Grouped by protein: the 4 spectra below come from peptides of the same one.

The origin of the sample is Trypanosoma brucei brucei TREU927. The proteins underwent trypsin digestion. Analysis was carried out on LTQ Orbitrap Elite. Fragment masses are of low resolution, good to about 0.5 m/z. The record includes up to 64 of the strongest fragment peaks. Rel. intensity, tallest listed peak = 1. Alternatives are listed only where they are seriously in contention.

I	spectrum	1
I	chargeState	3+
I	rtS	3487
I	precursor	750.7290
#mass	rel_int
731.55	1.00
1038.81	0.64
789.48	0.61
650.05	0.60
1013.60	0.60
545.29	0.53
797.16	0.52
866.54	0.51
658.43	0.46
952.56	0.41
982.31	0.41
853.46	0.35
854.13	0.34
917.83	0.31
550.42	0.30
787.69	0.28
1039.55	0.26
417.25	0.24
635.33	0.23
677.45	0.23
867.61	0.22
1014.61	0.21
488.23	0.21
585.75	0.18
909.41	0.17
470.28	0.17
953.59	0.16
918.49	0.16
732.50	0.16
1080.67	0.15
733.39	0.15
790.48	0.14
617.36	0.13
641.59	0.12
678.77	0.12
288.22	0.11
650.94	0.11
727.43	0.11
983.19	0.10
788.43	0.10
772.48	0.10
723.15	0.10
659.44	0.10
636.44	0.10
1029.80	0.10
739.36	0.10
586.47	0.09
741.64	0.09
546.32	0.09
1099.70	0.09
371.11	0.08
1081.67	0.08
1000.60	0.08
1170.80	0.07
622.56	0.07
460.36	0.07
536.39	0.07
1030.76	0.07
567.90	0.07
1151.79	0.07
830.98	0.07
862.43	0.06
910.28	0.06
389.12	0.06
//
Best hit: ALQQHVPPEVAQYMLQELR (secure)
Interpreted peaks:
288.22 y2
417.25 y3
545.29 y4
546.32 y4 M+1
550.42 b10 2+
585.75 b11 2+
650.05 b12 2+
658.43 y5
677.45 b6
727.43 y18 3+
731.55 b13 2+
739.36 y12 2+
772.48 y6-NH3
787.69 y13 2+
789.48 y6
790.48 y6 M+1
797.16 b14 2+
853.46 b15 2+ or b8-H2O
917.83 b16 2+
952.56 y7
953.59 y7 M+1
982.31 b17 2+
1000.60 b9
1029.80 b18-H2O 2+
1038.81 b18 2+
1080.67 y8
1081.67 y8 M+1
1099.70 b10
1151.79 y9
1170.80 b11

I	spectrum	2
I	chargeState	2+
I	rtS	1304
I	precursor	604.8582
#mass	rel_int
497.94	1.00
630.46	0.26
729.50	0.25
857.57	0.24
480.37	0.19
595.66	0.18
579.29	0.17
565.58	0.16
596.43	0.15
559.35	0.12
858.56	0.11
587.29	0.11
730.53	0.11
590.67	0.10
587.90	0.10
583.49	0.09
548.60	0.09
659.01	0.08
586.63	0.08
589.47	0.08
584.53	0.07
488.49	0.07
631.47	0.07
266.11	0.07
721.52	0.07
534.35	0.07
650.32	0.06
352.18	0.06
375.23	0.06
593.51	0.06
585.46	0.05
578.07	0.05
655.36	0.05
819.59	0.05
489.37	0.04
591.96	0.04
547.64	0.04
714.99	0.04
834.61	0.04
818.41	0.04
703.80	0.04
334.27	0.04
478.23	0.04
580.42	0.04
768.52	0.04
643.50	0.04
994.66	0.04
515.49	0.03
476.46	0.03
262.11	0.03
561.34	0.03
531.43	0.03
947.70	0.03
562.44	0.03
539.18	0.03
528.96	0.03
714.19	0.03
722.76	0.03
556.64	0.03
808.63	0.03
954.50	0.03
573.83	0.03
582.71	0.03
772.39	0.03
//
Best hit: LTHQVAALLSR (secure)
Interpreted peaks:
262.11 y2
334.27 b3-H2O
352.18 b3
375.23 y3
480.37 b4
488.49 y4
497.94 y9 2+
548.60 y10 2+
559.35 y5
561.34 b5-H2O
579.29 b5
580.42 b5 M+1
595.66 precursor-H2O 2+
630.46 y6
631.47 y6 M+1
650.32 b6
721.52 b7
729.50 y7
730.53 y7 M+1
834.61 b8
857.57 y8
858.56 y8 M+1
947.70 b9
994.66 y9

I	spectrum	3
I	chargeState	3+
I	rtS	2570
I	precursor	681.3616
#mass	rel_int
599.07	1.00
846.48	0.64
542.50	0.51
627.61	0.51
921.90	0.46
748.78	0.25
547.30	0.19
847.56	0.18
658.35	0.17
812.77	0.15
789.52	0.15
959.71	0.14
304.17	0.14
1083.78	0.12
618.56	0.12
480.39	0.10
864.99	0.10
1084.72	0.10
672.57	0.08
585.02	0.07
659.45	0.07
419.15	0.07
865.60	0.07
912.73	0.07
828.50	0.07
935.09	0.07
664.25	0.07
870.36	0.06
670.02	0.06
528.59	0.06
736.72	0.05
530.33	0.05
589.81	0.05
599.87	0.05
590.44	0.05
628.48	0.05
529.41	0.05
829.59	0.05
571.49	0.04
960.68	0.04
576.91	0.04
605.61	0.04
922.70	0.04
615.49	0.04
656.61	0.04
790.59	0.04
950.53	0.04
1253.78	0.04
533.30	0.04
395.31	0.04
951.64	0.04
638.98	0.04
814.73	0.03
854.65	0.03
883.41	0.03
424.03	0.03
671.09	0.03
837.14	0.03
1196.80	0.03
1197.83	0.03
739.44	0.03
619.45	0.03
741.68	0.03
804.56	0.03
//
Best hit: SLLTRPC[Carbamidomethyl]VGVLGIEQDER (secure)
Interpreted peaks:
304.17 y2
419.15 y3
480.39 y8 2+
542.50 b10 2+
547.30 y4
571.49 b5
599.07 b11 2+
618.56 b12-H2O 2+
627.61 b12 2+
658.35 y5-H2O
659.45 y5-H2O M+1
736.72 y13 2+
748.78 b14 2+
789.52 y6
790.59 y6 M+1
812.77 b15 2+
814.73 y14 2+
846.48 y7
847.56 y7 M+1
864.99 y15 2+
921.90 y16 2+
959.71 y8
960.68 y8 M+1
1083.78 b10
1084.72 b10 M+1
1196.80 b11
1253.78 b12

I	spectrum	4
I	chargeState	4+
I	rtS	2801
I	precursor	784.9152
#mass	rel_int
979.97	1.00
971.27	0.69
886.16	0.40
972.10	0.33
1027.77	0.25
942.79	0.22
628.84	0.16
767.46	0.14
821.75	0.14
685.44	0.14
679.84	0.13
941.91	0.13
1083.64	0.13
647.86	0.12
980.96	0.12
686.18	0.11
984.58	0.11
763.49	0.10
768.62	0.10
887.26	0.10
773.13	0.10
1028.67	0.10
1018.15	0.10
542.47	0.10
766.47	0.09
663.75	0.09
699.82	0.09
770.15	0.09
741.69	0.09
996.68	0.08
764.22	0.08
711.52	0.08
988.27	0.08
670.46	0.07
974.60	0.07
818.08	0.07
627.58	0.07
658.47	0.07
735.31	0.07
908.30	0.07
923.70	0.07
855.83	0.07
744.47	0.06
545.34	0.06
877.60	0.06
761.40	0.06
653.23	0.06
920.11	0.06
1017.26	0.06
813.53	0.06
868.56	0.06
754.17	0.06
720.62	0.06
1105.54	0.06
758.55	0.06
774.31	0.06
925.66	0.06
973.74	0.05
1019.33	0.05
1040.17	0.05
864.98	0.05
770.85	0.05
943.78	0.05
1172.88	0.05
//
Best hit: SLLTRPC[Carbamidomethyl]VGVLGIEQDERFNGHLEQIR (secure)
Interpreted peaks:
542.47 b10 2+
545.34 y4
628.84 y15 3+
647.86 y16 3+
658.47 y5
699.82 y11 2+
821.75 y13 2+
886.16 y14 2+
942.79 y15 2+
971.27 y16 2+
979.97 y25 3+
984.58 b9
1027.77 y17 2+
1083.64 b10
1105.54 y19 2+

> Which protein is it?
rRNA adenine N(6)-methyltransferase (Tb10.70.3680, Q38BN0).

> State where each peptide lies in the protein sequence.
LTHQVAALLSR (78-88), SLLTRPCVGVLGIEQDER (111-128), SLLTRPCVGVLGIEQDERFNGHLEQIR (111-137), ALQQHVPPEVAQYMLQELR (411-429).

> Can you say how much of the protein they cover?
The peptides cover 57 of the 467 residues, i.e. 12%.